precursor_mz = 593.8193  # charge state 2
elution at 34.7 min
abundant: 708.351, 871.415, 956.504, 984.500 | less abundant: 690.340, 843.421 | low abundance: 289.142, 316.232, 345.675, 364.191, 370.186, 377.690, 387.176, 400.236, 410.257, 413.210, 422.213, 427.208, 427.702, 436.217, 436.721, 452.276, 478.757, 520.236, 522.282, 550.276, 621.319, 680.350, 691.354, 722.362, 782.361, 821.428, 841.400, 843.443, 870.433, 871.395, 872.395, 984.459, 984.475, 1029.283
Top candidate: MRYVASYLLA (very high)
Molecular formula: C55H87N13O14S
Mass error: +2.0 ppm
Intensity explained: 79%
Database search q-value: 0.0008
Observed mass: 1185.624 Da
Residues whose order the peaks leave open: M1-V4, L9-A10
Fragment annotation: {"b6-H2O++": 345.675, "SYL internal": 364.191, "b7-H2O++": 427.208, "b7-NH3++": 427.702, "b4": 550.276, "b5": 621.319, "b6-H2O": 690.340, "b6": 708.351, "a7": 843.421, "b7": 871.415, "a8": 956.504, "b8": 984.500}

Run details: The biological source of the sample is Mus musculus. Recorded for this sample: material: liver; extract: endogenous peptide extract. The workflow contained no protease digestion step. The spectra were recorded on timsTOF HT.